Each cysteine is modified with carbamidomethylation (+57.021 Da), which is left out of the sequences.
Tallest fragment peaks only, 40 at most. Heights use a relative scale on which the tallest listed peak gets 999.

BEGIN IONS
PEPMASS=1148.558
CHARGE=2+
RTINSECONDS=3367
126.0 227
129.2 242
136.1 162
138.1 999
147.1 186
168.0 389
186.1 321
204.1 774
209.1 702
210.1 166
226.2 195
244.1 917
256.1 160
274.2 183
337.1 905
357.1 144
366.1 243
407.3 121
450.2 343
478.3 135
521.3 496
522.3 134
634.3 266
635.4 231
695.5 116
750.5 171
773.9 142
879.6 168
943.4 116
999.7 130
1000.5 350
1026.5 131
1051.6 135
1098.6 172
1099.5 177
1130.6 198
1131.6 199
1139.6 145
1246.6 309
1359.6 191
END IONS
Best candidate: AHQLAIDTYQEFEETYIPK
Conf.: 99%
Lower-ranked matches: n/a
Theoretical neutral mass: 2295.1059 Da
Explained intensity: 47%
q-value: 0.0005
Neutral mass: 2295.101 Da
Stretches of unproven order: A1-H2, D7-E11, F12-E13, E14-Y16
Labelled peaks: y2 (244.1) | b3 (337.1) | b2 (209.1) | b5 (521.3) | b4 (450.2) | b6 (634.3) | y1-H2O (129.2) | y2-H2O (226.2) | y1 (147.1) | y6 (750.5) | y14-H2O²⁺ or y7 (879.6) | Y immonium (136.1) | p-H2O²⁺ (1139.6) | y3 (357.1) | b13²⁺ (773.9) | b5 13C (522.3) | y8 (1026.5)

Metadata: The sample derives from Homo sapiens. Experimental condition: material: cerebrospinal fluid. The sample was digested using trypsin. The spectra come from Orbitrap Fusion Lumos, and fragmentation was by HCD. MS2 resolution: low (0.5 m/z tolerance).